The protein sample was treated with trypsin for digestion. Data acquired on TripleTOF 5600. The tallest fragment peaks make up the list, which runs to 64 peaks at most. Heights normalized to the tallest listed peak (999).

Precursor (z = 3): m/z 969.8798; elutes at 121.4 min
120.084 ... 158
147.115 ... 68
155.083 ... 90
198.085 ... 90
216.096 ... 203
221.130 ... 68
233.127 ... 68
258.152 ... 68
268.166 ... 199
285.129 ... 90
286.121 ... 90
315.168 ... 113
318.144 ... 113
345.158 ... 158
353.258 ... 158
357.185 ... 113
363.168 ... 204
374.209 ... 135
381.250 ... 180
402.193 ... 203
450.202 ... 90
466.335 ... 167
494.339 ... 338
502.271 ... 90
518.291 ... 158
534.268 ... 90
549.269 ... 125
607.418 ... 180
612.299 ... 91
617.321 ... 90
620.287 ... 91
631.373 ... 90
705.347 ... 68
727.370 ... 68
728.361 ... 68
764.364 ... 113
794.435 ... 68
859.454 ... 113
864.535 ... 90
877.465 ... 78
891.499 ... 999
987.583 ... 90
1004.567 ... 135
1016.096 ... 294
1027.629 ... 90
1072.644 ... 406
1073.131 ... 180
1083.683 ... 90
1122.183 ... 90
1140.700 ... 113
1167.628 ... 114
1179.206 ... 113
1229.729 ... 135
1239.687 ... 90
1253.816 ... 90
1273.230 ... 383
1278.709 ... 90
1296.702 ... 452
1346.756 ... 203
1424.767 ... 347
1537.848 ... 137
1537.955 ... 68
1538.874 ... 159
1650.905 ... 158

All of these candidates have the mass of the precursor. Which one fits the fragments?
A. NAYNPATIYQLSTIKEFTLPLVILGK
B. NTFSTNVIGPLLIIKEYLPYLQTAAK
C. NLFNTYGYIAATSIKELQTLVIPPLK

The peptide is NTFSTNVIGPLLIIKEYLPYLQTAAK (B).

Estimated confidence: 99%
Peak annotations:
- 147.115: y1
- 198.085: b2-18
- 216.096: b2
- 268.166: IGP internal
- 315.168: TNV internal
- 345.158: b3-18
- 363.168: b3
- 374.209: YLP internal
- 381.250: IGPL internal
- 450.202: b4
- 518.291: y5
- 631.373: y6
- 764.364: b7
- 794.435: y7
- 891.499: y8
- 987.583: y17^2
- 1004.567: y9
- 1016.096: y18^2
- 1072.644: y19^2
- 1122.183: y20^2
- 1167.628: y10
- 1179.206: y21^2
- 1229.729: y22^2
- 1239.687: b12-18
- 1273.230: y23^2
- 1296.702: y11
- 1346.756: y24^2
- 1424.767: y12
- 1537.848: y13